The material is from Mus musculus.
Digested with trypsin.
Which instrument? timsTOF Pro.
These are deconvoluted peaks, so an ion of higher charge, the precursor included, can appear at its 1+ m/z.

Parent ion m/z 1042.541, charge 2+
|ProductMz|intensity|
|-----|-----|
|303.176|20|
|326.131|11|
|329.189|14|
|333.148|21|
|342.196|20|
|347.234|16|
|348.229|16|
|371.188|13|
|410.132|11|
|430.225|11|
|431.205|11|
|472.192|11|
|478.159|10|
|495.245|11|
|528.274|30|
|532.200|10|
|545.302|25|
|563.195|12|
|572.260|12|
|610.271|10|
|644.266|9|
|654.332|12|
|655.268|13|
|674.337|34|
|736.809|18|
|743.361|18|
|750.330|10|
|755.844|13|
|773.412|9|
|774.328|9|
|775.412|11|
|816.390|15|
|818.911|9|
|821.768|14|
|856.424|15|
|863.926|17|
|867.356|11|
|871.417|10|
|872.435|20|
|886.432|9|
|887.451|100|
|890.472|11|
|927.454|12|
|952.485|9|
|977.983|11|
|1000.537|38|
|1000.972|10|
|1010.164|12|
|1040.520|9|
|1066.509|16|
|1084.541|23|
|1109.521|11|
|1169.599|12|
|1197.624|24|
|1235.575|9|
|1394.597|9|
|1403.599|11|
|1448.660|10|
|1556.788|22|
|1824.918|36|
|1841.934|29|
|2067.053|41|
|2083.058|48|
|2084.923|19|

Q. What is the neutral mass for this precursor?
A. 2083.067 Da [(m/z − 1.00728) × 2].

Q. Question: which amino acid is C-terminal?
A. That is arginine (R).

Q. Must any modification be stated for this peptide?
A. No reportable modification.

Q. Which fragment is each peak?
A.
mz,ion
545.302,y4
674.337,y5 +E
773.412,y6 +V
887.451,y7 +N
1000.537,y8 +I
1556.788,y13
1841.934,y15 +VW
342.196,b3 +LEV
528.274,b4 +W
743.361,b6 +SQ
1084.541,b9 +NNL
1197.624,b10 +I
1824.918,y15-17
1066.509,b9-18
371.188,int QEI

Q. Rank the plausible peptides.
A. LEVWSQNNLINVEQEIR (0.99)

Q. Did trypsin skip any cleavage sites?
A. No site was missed.

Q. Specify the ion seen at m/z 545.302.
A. The peak at m/z 545.302 is assigned to y4, which represents the last 4 residues (QEIR), charge 1+.